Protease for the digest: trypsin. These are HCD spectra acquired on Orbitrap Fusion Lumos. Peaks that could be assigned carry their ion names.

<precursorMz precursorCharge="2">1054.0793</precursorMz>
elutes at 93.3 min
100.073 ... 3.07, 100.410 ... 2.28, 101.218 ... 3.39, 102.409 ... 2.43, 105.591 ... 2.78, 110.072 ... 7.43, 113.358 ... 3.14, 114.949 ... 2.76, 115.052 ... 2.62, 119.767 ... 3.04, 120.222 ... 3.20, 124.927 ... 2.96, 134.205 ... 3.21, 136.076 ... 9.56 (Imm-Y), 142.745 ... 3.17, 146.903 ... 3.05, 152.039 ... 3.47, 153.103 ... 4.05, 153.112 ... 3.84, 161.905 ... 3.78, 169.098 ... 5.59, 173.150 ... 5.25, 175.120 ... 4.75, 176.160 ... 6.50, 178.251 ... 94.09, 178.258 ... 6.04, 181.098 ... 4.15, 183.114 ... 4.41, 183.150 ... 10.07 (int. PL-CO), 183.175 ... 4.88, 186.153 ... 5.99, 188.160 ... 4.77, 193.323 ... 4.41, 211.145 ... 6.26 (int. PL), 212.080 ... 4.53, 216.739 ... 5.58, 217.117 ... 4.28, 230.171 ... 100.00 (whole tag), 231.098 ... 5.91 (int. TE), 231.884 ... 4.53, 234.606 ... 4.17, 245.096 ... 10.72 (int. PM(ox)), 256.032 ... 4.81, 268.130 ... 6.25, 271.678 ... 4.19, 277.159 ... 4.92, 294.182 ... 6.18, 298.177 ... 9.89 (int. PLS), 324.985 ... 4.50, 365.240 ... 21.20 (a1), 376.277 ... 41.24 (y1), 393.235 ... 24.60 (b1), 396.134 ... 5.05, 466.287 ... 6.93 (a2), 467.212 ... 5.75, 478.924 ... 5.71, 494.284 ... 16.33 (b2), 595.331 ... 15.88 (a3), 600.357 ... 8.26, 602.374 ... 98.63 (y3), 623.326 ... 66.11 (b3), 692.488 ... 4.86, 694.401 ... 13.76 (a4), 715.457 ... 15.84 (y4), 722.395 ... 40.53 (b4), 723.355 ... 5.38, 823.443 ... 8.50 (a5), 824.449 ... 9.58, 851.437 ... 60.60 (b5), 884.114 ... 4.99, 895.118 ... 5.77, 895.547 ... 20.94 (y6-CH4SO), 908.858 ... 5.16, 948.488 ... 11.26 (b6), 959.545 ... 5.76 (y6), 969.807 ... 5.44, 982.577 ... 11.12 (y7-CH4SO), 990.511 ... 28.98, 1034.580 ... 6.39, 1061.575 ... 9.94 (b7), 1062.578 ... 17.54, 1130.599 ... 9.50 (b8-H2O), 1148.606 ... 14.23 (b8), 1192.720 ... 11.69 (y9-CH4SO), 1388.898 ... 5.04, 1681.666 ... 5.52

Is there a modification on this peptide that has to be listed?
Yes. Modification(s): a TMT 6/10/11-plex tag on the N-terminus, oxidation on M10 and a TMT 6/10/11-plex tag on K14.

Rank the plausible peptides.
(tmt)-YTEVEPLSPM(ox)LPEK(tmt)
Conf.: 0.99

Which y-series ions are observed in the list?
y1, y3, y4 and y6.